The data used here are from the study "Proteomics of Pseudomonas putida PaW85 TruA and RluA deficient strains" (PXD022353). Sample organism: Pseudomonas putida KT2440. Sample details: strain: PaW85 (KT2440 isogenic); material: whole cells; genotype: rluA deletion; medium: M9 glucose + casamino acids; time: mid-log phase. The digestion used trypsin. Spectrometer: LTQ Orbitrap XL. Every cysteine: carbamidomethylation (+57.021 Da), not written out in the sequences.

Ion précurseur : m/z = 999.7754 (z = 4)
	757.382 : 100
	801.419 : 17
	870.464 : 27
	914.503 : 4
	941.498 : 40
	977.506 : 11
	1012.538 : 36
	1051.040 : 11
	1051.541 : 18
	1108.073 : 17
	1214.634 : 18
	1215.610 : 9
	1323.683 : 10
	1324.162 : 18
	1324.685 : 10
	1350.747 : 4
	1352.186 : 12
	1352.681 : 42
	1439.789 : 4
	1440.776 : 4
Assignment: STGDVKQSNLIRQPDGSVAFLVDFAGPALAALPEDAAVR (prob. 60%)
Measured neutral mass: 3995.072 Da
Peak labels:
- y7+, 757.382
- y8+, 870.464
- y9+, 941.498
- b19++, 977.506
- y10+, 1012.538
- b20++, 1051.040
- b20++ iso1, 1051.541
- b23++, 1214.634
- b25++, 1323.683
- y14+, 1350.747
- b26++, 1352.186